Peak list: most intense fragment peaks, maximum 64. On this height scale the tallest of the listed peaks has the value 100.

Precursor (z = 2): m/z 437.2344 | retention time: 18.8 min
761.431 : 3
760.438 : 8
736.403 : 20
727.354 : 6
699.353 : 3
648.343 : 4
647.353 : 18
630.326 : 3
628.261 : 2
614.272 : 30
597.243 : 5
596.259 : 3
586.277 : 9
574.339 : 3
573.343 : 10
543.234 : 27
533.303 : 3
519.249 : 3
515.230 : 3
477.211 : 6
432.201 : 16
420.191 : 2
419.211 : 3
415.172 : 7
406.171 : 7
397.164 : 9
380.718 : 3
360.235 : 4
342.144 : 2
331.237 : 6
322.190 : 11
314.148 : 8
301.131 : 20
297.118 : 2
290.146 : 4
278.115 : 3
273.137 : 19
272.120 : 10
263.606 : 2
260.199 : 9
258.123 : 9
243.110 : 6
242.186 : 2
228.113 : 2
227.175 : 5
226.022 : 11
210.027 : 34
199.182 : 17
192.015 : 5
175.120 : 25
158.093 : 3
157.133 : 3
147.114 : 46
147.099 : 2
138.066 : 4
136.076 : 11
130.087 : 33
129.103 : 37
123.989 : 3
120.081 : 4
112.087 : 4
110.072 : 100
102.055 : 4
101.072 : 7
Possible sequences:
1) HYNQALK | 0.99
Molecular formula: C39H60N12O11
Monoisotopic mass: 872.4505 Da
Explained intensity: 66%
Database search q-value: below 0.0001
Measured neutral mass: 872.454 Da
Residues whose order the peaks leave open: none
Matched peaks: immonium Q at 101.072; immonium H at 110.072; y1-H2O at 129.103; y1-NH3 at 130.087; immonium Y at 136.076; y1 at 147.114; y2-H2O at 242.186; internal NQ at 243.110; y2 at 260.199; b4-NH3++ at 263.606; b4++ at 272.120; a2 at 273.137; internal YN at 278.115; b2 at 301.131; internal NQA at 314.148; y3 at 331.237; b3-H2O at 397.164; internal YNQ at 406.171; b3 at 415.172; internal YNQA at 477.211; b4 at 543.234; y5 at 573.343; a5 at 586.277; b5-H2O at 596.259; b5-NH3 at 597.243; b5 at 614.272; b6 at 727.354; y6 at 736.403

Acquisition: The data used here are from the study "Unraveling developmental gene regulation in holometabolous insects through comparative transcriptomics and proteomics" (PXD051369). Source species: Bombyx mori. Conditions of this sample: material: whole animal; time: egg, freshly laid (white); stage: egg. Cleavage enzyme: trypsin. The measurements used Orbitrap Exploris 480 as the mass spectrometer and HCD for fragmentation.